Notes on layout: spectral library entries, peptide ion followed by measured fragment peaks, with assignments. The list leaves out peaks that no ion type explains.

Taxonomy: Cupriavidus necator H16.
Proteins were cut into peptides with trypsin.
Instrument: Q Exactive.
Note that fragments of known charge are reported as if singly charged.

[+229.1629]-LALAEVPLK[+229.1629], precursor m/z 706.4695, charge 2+
102.056  7 = imm. E, 230.172  100 = cleaved tag, 315.261  17 = a1, 343.256  29 = b1, 376.278  49 = y1,
414.294  28 = b2, 489.363  4 = y2, 527.378  15 = b3, 586.415  54 = y3, 598.416  13 = b4,
685.484  11 = y4, 727.458  35 = b5, 814.526  7 = y5, 826.527  18 = b6, 885.565  10 = y6,
998.648  5 = y7, 1411.929  92 = parent
Match confidence: 99%

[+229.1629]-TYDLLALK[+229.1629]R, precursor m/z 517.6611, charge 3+
112.088  4 = imm. R-17, 136.076  14 = imm. Y, 158.093  7 = y1-17, 175.120  32 = y1, 230.171  38 = cleaved tag,
331.220  4 = b1, 515.353  3 = y2-17, 609.310  25 = b3, 628.435  3 = y3-17, 716.499  4 = y4,
722.393  11 = b4, 835.477  4 = b5, 906.513  3 = b6, 942.670  28 = y6, 1220.756  4 = y8,
1376.858  4 = b8, 1550.972  100 = parent
Match confidence: 99%

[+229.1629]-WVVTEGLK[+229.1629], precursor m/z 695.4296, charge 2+
102.056  9 = imm. E, 159.093  18 = imm. W, 230.172  100 = cleaved tag, 376.278  43 = y1, 388.258  8 = a1,
416.252  23 = b1, 489.362  4 = y2, 515.321  20 = b2, 546.384  16 = y3, 614.389  9 = b3,
675.424  6 = y4, 715.437  6 = b4, 776.474  12 = y5, 844.481  5 = b5, 875.544  13 = y6,
901.497  7 = b6, 974.612  11 = y7, 1389.859  88 = parent
Match confidence: 99%

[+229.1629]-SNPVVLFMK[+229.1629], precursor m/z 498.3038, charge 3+
104.054  3 = imm. M, 120.082  72 = imm. F, 230.172  48 = cleaved tag, 317.204  5 = b1, 376.278  61 = y1,
403.252  3 = a2, 431.247  100 = b2, 507.319  43 = y2, 528.301  26 = b3, 599.375  27 = a4,
627.368  50 = b4, 654.387  26 = y3, 698.443  3 = a5, 726.436  28 = b5, 767.470  15 = y4,
839.519  7 = b6, 866.541  10 = y5
Match confidence: 99%